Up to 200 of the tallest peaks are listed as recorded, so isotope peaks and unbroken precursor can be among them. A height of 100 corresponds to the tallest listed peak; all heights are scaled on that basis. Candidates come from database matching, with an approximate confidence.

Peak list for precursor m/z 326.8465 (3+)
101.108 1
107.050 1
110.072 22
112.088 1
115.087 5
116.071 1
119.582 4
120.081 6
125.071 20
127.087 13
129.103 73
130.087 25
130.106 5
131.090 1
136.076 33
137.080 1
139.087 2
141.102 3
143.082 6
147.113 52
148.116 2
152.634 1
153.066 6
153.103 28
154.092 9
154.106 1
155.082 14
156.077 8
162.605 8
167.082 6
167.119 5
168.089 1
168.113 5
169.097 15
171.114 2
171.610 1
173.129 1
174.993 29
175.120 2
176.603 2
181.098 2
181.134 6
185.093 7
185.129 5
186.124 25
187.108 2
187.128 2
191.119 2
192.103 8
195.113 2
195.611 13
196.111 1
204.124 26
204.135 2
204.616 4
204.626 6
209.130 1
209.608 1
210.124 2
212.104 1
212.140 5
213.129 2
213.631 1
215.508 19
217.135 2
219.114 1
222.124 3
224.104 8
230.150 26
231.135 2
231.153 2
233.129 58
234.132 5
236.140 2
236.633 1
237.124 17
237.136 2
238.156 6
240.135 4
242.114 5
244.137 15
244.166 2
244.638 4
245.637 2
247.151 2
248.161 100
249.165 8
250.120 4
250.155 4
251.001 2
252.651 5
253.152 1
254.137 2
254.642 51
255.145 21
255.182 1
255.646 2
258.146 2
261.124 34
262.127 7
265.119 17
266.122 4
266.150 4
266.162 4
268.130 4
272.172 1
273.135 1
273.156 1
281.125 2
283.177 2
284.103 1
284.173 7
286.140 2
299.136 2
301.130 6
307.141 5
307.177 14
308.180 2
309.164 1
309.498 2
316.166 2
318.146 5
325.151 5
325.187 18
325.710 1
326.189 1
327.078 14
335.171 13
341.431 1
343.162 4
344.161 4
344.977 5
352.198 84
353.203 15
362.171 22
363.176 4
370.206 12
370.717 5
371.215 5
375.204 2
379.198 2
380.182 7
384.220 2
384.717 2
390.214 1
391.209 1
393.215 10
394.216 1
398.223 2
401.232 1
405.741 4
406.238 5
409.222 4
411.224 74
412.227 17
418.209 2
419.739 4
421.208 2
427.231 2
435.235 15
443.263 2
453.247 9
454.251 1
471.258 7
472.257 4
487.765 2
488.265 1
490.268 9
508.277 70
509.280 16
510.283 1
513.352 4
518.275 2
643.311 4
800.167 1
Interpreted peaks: 101.11 a1, 116.07 y2-NH3++, 127.09 internal GP-CO, 129.10 y1-H2O, 130.09 y1-NH3, 130.11 y1-H2O isotope, 131.09 y1-NH3 isotope, 136.08 imm. Y, 137.08 imm. Y isotope, 147.11 y1, 148.12 y1 isotope, 155.08 internal GP, 167.08 internal PS-H2O, 168.11 b2-H2O, 169.10 b2-NH3, 176.60 b4-H2O++, 185.09 internal PS, 186.12 b2, 187.13 b2 isotope, 224.10 internal GPS-H2O, 230.15 y2-H2O, 231.14 y2-NH3, 231.15 y2-H2O isotope, 233.13 internal PY-CO, 234.13 internal PY-CO isotope, 237.12 internal YT-CO, 242.11 internal GPS, 245.64 y4-H2O++, 248.16 y2, 249.17 y2 isotope, 254.64 y4++, 255.15 y4++ isotope, 255.18 a3, 255.65 y4++ 2nd isotope, 261.12 internal PY, 262.13 internal PY isotope, 265.12 internal YT, 266.12 internal YT isotope, 266.15 b3-NH3, 268.13 internal PST-H2O, 283.18 b3, 286.14 internal PST, 343.16 internal GPST, 344.16 internal TPY-H2O, 352.20 b4-H2O, 353.20 b4-H2O isotope, 362.17 internal TPY, 363.18 internal TPY isotope, 370.21 b4, 393.22 y3-H2O, 394.22 y3-H2O isotope, 411.22 y3, 412.23 y3 isotope, 443.26 a5, 453.25 b5-H2O, 454.25 b5-H2O isotope, 471.26 b5, 472.26 b5 isotope, 490.27 y4-H2O, 508.28 y4, 509.28 y4 isotope, 510.28 y4 2nd isotope
Rank 1: KGPSTPYTK (99%)
Modified residues: none
Chemical formula: C44H71N11O14
Bonds covered: 7 of 8
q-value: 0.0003
Source protein: SWI/SNF complex subunit SMARCC2 (SMARCC2, Q8TAQ2)
Residues the ladder does not order: K1-G2

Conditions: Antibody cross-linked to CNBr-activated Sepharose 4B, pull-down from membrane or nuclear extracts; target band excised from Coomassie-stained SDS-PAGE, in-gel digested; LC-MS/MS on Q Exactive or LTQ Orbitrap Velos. Sample conditions: material: SDS-PAGE gel band of immunoprecipitate; treatment: immunoprecipitation with monoclonal antibody; extract: antibody pull-down, in-gel digest. Enzyme: trypsin. Tandem mass spectra were obtained by HCD.